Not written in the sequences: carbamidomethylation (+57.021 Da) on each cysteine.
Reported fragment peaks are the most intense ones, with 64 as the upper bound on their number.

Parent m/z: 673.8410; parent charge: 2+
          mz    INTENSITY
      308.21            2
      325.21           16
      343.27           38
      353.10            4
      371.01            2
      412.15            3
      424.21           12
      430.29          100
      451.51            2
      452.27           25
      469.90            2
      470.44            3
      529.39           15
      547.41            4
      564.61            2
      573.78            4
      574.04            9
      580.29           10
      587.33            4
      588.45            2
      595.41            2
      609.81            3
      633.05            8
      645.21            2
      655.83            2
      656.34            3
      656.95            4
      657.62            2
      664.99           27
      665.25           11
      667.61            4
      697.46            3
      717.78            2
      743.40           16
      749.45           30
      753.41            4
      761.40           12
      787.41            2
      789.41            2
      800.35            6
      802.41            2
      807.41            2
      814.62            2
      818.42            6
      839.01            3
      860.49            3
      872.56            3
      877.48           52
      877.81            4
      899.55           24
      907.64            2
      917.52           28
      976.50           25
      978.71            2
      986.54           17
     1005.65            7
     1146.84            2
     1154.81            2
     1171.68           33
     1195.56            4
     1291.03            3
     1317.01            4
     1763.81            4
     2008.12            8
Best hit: EAGLVQYGVSPAR
Confidence: confident, 99%
Other contenders: nothing close
Mods: none | Chemical formula: C59H95N17O19 | Error: -23.4 ppm | Bonds covered: 8 of 12 | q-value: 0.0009 | Protein: 4-hydroxybenzoyl-CoA reductase, alpha subunit (hcrA, A0A975BW57) | Protein's organism: Desulfonema magnum | Precursor neutral mass: 1345.667 Da | Order not shown by the fragments: E1-A2, G3-L4, P11-R13
Ion assignments:
325.21	y3-H2O
343.27	y3
353.10	b4-H2O
430.29	y4
452.27	b5-H2O
470.44	b5
529.39	y5
574.04	y11^2+
580.29	b6-H2O
664.99	parent-H2O^2+
743.40	b7-H2O
749.45	y7
761.40	b7
800.35	b8-H2O
818.42	b8
860.49	y8-NH3
877.48	y8
899.55	b9-H2O
917.52	b9
976.50	y9
986.54	b10-H2O

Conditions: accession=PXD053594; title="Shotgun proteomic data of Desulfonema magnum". Sample source (organism): Desulfonema magnum str. Montpellier. Experimental condition: material: cells; medium: 4-hydroxybenzoate; extract: whole-cell lysate, in-solution tryptic digest (shotgun). The digesting enzyme was trypsin. Instrument | Bruker Daltonics amaZon series. Low-resolution MS/MS; allow 0.5 m/z on fragment masses.